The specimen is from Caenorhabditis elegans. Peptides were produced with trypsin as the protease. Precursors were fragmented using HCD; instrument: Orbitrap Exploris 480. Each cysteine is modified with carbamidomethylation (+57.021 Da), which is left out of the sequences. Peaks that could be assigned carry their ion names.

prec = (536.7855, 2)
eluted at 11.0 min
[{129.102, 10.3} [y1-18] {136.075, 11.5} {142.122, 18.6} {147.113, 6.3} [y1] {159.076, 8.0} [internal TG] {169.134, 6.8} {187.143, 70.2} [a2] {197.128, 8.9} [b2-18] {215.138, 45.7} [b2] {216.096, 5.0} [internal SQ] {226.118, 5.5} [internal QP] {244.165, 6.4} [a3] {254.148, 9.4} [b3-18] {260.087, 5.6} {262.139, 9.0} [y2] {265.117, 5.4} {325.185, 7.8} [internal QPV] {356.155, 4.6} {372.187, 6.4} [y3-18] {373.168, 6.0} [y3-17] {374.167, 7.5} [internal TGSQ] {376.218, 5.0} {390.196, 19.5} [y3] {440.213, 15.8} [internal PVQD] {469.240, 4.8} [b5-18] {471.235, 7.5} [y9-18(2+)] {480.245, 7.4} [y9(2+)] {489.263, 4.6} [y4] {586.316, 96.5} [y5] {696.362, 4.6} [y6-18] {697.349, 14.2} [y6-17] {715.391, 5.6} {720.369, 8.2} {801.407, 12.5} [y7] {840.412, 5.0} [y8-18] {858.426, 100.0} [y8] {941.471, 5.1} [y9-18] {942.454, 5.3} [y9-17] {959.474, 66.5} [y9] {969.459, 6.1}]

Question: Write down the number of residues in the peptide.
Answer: Length: 10 residues.

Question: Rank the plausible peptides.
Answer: {"ITGSQPVQDK": 0.99}

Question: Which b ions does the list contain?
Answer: b2.

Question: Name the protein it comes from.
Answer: RAB family (rab-1, Q9UAQ6), residues 190 to 199.

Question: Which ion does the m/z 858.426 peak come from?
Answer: At m/z 858.426 the ion is y8, which denotes the last 8 residues (GSQPVQDK), charge 1+.

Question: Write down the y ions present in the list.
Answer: y1, y2, y3, y4, y5, y7, y8 and y9.